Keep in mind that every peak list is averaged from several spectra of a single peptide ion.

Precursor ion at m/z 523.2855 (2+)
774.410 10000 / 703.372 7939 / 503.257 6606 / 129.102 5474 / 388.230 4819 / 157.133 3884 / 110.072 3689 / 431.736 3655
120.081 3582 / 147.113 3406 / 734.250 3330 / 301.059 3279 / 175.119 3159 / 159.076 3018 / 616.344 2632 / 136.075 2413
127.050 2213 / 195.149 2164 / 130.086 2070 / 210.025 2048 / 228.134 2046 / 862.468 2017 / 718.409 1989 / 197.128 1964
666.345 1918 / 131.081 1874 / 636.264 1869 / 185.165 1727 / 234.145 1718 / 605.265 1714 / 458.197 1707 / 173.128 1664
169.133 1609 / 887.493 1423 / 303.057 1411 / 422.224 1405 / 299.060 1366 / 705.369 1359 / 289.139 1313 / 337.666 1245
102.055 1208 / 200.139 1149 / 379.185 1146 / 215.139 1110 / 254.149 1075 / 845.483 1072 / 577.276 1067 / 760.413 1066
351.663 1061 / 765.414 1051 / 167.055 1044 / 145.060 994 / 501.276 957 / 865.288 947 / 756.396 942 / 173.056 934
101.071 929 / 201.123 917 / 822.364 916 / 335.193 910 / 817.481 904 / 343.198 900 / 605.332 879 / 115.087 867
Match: SAIASIN[+0.9840]GVGR - very strong
Elemental formula: C43H76N14O16; Explained intensity: 32%; Backbone bonds with an ion: 7 of 10; Order not shown by the fragments: S1-A2, G8-G10
Assignments:
m/z 131.08: a2
m/z 159.08: b2
m/z 175.12: y1
m/z 254.15: b3-H2O
m/z 343.20: b4
m/z 388.23: y4
m/z 503.26: y5
m/z 616.34: y6
m/z 703.37: y7
m/z 756.40: y8-H2O
m/z 774.41: y8
m/z 887.49: y9

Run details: The biological material was derived from Escherichia coli. MS2 fragmentation method: HCD.